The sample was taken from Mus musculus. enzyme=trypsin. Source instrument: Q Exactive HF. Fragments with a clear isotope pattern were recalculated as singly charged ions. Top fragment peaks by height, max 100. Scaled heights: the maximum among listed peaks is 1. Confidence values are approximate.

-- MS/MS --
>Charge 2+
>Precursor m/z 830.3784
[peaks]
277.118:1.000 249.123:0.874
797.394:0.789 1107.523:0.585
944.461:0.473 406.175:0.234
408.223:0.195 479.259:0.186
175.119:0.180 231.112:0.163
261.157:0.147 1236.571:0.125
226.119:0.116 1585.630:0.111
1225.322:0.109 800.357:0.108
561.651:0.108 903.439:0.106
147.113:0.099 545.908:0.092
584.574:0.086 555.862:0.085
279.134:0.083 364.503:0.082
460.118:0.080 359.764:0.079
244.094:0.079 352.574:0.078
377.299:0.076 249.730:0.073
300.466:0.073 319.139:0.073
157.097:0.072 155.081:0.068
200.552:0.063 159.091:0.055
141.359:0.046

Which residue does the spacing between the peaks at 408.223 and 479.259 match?
That is a gap of 71.036, so it matches alanine (A) (residue mass 71.037).

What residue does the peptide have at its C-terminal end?
K = lysine.

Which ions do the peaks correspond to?
| m/z | ion |
|---|---|
| 147.113 | y1 +K |
| 261.157 | y2 +N |
| 408.223 | y3 +F |
| 479.259 | y4 +A |
| 797.394 | y7 +GNF |
| 944.461 | y8 +F |
| 1107.523 | y9 +Y |
| 1236.571 | y10 +E |
| 277.118 | b2 +EF |
| 406.175 | b3-H2O |
| 249.123 | a2 |
| 319.139 | int FGN |

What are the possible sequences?
EFFEYFGNFAFNK [secure]